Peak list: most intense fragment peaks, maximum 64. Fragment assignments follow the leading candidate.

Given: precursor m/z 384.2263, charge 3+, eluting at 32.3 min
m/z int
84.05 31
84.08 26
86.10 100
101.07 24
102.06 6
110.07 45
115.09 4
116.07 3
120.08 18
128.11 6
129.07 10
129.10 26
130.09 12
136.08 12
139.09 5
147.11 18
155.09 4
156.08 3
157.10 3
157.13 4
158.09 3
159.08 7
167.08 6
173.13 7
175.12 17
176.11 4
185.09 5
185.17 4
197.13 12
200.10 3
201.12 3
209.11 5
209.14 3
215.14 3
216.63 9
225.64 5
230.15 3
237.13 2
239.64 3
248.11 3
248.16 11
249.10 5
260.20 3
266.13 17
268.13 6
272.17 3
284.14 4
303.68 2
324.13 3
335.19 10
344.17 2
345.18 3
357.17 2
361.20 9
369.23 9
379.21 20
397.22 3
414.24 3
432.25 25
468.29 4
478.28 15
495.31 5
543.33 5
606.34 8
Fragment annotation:
imm(Q-NH3) 84.05
imm(K-NH3) 84.08
imm(L/I) 86.10
imm(Q) 101.07
imm(H) 110.07
y2-NH3^2 116.07
y1-H2O 129.10
y1-NH3 130.09
y1 147.11
int(PS-CO) 157.10
int(PS-H2O) 167.08
int(PS) 185.09
y4^2 216.63
y2-H2O 230.15
b4^2 239.64
b2-H2O 248.11
y2 248.16
b2-NH3 249.10
b2 266.13
y3 335.19
b3-H2O 361.20
b3 379.21
y4-H2O 414.24
y4 432.25
b4 478.28
b5 606.34
Candidate sequences:
1. HQIVQIPSTK | 99%
Theoretical neutral mass: 1149.6506 Da | Precursor mass error: +5.6 ppm | Protein: Ribosomal protein S8 (rps8, G9FI74)

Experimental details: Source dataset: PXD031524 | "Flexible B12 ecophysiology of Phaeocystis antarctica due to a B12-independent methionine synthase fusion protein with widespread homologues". Organism: Phaeocystis antarctica. The study examines how the Antarctic haptophyte Phaeocystis antarctica responds to a matrix of iron and vitamin B12 conditions, testing whether it requires B12. Cultures were analysed by label-free shotgun proteomics with proteogenomics, which detected a B12-independent methionine synthase fusion protein (MetE-fusion). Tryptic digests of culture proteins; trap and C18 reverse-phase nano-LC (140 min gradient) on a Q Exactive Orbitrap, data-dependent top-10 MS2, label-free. For digestion, trypsin was used. For these measurements the instrument was Q Exactive.